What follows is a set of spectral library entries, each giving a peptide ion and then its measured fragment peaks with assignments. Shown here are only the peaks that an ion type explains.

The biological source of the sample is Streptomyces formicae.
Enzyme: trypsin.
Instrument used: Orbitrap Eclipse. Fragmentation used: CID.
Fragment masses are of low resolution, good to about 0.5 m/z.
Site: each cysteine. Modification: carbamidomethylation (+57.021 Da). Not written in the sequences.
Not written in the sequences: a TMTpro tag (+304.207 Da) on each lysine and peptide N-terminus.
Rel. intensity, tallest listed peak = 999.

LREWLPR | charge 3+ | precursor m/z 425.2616
159.0: 79 <immonium W>; 175.1: 165 <y1>; 255.1: 153 <y2-17>; 272.2: 334 <y2>; 287.8: 403 <b2^2>
352.2: 211 <b3^2>; 385.2: 198 <y3>; 386.2: 43 <y3 13C>; 418.3: 162 <b1>; 419.4: 305 <precursor-18^3>
445.2: 91 <b4^2>; 501.8: 693 <b5^2>; 550.3: 235 <b6^2>; 557.3: 999 <b2-17>; 571.3: 449 <y4>
572.2: 154 <y4 13C>; 682.3: 56 <y5-18>; 686.4: 153 <b3-17>; 700.3: 215 <y5>; 701.4: 81 <y5 13C>
872.5: 60 <b4-17>
Posterior probability: 0.99

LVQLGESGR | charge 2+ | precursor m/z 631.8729
302.2: 82 <y3-17>; 319.2: 590 <y3>; 390.3: 121 <a1>; 418.3: 731 <b1>; 505.3: 178 <y5>
517.4: 446 <b2>; 618.4: 149 <y6>; 622.9: 514 <precursor-18^2>; 645.4: 272 <b3>; 746.3: 376 <y7>
758.4: 258 <b4>; 815.5: 112 <b5>; 845.4: 674 <y8>; 846.4: 49 <y8 13C>; 944.6: 999 <b6>
1031.5: 87 <b7>; 1088.6: 125 <b8>
Posterior probability: 0.99

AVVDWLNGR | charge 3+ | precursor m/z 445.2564
159.1: 76 <immonium W>; 215.1: 41 <y2-17>; 232.0: 27 <y2>; 323.2: 132 <y5^2>; 345.2: 57 <b4^2>
346.2: 454 <y3>; 376.3: 23 <b1>; 380.7: 131 <y6^2>; 429.1: 999 <b5-18^2>; 459.2: 267 <y4>
460.3: 56 <y4 13C>; 475.3: 202 <b2>; 485.8: 90 <b6-18^2>; 494.8: 284 <b6^2>; 574.4: 149 <b3>
575.4: 24 <b3 13C>; 645.3: 83 <y5>; 646.4: 11 <y5 13C>; 689.4: 218 <b4>; 690.3: 42 <b4 13C>
760.4: 98 <y6>; 761.3: 21 <y6 13C>; 875.4: 49 <b5>; 876.5: 11 <b5 13C>
Posterior probability: 0.99

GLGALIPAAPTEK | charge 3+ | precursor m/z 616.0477
389.7: 508 <y4^2>; 415.2: 244 <b6^2>; 425.2: 69 <y5^2>; 451.3: 113 <y1>; 452.4: 18 <y1 13C>
463.7: 39 <b7^2>; 499.3: 132 <b8^2>; 509.3: 999 <y7^2>; 534.8: 827 <b9^2>; 565.8: 44 <y8^2>
580.5: 35 <y2>; 603.4: 52 <b4>; 604.4: 13 <b4 13C>; 681.4: 43 <y3>; 689.5: 30 <b12-18^2>
716.5: 175 <b5>; 760.4: 48 <y4-18>; 761.4: 15 <y4-18 13C>; 778.4: 850 <y4>; 779.4: 191 <y4 13C>
829.5: 960 <b6>; 830.5: 286 <b6 13C>; 849.4: 23 <y5>; 997.7: 54 <b8>; 999.6: 23 <y7-18>
1017.5: 210 <y7>; 1018.6: 64 <y7 13C>; 1068.6: 206 <b9>; 1069.6: 91 <b9 13C>
Posterior probability: 0.99

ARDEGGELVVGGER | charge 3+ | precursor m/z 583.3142
175.2: 106 <y1>; 324.2: 249 <b3^2>; 361.2: 102 <y3>; 388.6: 480 <b4^2>; 418.2: 375 <y4>
510.3: 642 <b7^2>; 517.3: 636 <y5>; 566.8: 471 <b8^2>; 577.4: 546 <precursor-18^3>; 616.3: 999 <y6>
665.8: 452 <b10^2>; 694.3: 296 <b11^2>; 722.8: 278 <b12^2>; 729.4: 425 <y7>; 730.4: 110 <y7 13C>
787.4: 988 <b13^2>; 972.5: 427 <y10>; 973.6: 143 <y10 13C>; 1101.6: 169 <y11>
Posterior probability: 0.99

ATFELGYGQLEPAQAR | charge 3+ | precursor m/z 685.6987
246.1: 52 <y2>; 428.2: 79 <y4-17>; 456.8: 37 <y8^2>; 462.2: 205 <b6^2>; 485.3: 53 <y9^2>
542.3: 999 <y5>; 543.2: 218 <y5 13C>; 543.8: 417 <b7^2>; 566.8: 47 <y10^2>; 572.3: 201 <b8^2>
595.8: 37 <y11^2>; 624.3: 39 <b3>; 636.3: 134 <b9^2>; 671.4: 700 <y6>; 672.3: 168 <y6 13C>
692.9: 296 <b10^2>; 748.4: 47 <b11-18^2>; 753.4: 139 <b4>; 757.3: 477 <b11^2>; 784.4: 224 <y7>
785.4: 49 <y7 13C>; 866.5: 161 <b5>; 867.5: 52 <b5 13C>; 905.5: 90 <b6-18 or b14^2>; 912.5: 81 <y8>
923.5: 309 <b6>; 924.5: 94 <b6 13C>; 969.5: 128 <y9>; 970.5: 43 <y9 13C>; 1086.6: 231 <b7>
1087.5: 64 <b7 13C>; 1143.6: 72 <b8>; 1144.6: 39 <b8 13C>; 1271.6: 60 <b9>; 1513.7: 53 <b11>
1514.7: 38 <b11 13C>
Posterior probability: 0.99